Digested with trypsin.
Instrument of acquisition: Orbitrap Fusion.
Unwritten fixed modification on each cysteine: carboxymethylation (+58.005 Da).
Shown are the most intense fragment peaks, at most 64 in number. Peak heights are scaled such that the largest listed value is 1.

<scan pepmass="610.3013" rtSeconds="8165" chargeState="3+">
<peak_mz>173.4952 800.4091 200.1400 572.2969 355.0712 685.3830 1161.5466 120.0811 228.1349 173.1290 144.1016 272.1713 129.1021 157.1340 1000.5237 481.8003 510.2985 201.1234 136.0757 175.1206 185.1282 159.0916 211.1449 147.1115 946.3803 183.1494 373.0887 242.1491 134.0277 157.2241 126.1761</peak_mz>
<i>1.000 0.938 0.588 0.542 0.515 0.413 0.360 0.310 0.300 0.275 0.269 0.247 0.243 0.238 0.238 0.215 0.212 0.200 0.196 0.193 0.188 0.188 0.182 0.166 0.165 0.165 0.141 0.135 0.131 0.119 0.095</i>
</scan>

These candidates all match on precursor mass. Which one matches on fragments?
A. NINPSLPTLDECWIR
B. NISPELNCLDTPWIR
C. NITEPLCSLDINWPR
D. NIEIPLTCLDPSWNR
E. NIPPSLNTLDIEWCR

(C)
Matching the b and y ions to the spectrum gives 2 for A, 2 for B, 8 for C, 2 for D and 2 for E.

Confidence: 99%
Fragment annotation: 159.09 = imm W, 173.13 = internal SL-CO, 175.12 = y1, 183.15 = internal PL-CO, 200.14 = a2, 201.12 = internal SL, 211.14 = internal PL, 228.13 = b2, 272.17 = y2, 572.30 = y4, 685.38 = y5, 800.41 = y6, 1000.52 = y8, 1161.55 = y9